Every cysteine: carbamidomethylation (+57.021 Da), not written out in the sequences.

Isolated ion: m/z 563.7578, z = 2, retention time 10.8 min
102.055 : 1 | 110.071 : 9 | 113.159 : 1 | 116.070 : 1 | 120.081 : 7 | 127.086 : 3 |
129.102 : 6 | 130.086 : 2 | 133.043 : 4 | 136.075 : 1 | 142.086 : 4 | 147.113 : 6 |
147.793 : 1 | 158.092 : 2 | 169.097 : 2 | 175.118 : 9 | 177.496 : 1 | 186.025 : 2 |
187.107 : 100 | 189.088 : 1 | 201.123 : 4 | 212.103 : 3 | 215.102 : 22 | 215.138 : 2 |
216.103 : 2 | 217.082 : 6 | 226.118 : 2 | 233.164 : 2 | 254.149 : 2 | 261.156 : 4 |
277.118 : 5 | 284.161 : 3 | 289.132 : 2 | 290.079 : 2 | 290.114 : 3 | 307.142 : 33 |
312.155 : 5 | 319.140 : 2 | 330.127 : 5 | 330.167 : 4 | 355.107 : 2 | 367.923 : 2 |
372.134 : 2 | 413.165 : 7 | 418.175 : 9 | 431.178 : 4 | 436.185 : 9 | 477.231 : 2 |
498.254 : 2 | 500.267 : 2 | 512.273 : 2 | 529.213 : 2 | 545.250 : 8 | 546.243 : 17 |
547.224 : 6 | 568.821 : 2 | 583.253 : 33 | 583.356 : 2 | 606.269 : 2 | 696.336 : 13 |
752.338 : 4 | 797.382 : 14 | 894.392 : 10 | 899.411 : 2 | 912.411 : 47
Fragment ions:
- imm. E, 102.055
- imm. F, 120.081
- y1-H2O, 129.102
- y1-NH3, 130.086
- imm. C(cam), 133.043
- y1, 147.113
- a2, 187.107
- internal DT-CO, 189.088
- b2, 215.102
- internal TI, 215.138
- b2 13C, 216.103
- internal DT, 217.082
- internal IF-CO, 233.164
- internal IF, 261.156
- internal FE, 277.118
- y2-H2O, 289.132
- internal EC, 290.079
- y2-NH3, 290.114
- y2, 307.142
- internal DTI-H2O, 312.155
- b3, 330.127
- internal DTI, 330.167
- b4-H2O, 413.165
- y3-H2O, 418.175
- b4, 431.178
- y3, 436.185
- internal DTIF, 477.231
- y4, 583.253
- y5, 696.336
- y6, 797.382
- y7-H2O, 894.392
- y7, 912.411
Rank 1: DVDTIFECK
Confidence: firm
Modified residues: only the fixed ones
Formula: C48H75N11O18S
Calculated mass: 1125.5012 Da
Observed mass: 1125.501 Da

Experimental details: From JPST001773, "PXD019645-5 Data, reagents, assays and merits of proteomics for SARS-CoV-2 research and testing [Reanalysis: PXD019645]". Protease used: trypsin. The measurements were made on Orbitrap Fusion Lumos.